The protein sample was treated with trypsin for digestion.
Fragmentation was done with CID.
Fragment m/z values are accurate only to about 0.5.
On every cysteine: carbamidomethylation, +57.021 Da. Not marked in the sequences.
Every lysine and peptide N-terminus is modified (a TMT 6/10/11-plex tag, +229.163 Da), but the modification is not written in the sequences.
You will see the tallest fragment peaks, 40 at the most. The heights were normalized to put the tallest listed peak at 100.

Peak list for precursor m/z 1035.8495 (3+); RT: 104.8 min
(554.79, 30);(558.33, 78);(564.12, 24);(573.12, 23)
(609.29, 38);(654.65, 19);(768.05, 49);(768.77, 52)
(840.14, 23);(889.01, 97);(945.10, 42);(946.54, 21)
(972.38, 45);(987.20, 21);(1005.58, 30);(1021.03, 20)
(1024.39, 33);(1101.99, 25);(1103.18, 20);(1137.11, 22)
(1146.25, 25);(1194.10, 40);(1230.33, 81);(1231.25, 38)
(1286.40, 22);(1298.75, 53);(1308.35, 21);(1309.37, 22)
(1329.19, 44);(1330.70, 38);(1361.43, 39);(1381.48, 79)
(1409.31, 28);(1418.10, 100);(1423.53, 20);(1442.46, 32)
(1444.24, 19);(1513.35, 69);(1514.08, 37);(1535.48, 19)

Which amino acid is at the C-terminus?
That is arginine (R).

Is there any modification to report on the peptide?
None.

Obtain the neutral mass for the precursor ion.
Result 3104.527 Da; calc: (m/z − 1.00728) × 3.

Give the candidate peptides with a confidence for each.
* DPMSVADSLYNLQLVQDFCASHLPR, probability 99%

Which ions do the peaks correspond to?
mz,ion
573.12,b3
609.29,y5
654.65,b10(2+) or y16(3+)
768.77,b12(2+)
840.14,y7
889.01,b14(2+)
945.10,b7
987.20,y8
1230.33,y10
1231.25,y10 isotope
1308.35,b10
1329.19,y11
1361.43,b22(2+)
1381.48,y24(2+)
1418.10,b23(2+)
1442.46,y12
1535.48,b12

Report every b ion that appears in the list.
b3, b7, b10, b12, b14, b22 and b23.

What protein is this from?
Calmodulin-regulated spectrin-associated protein 3 (Camsap3, Q80VC9), residues 259 to 283.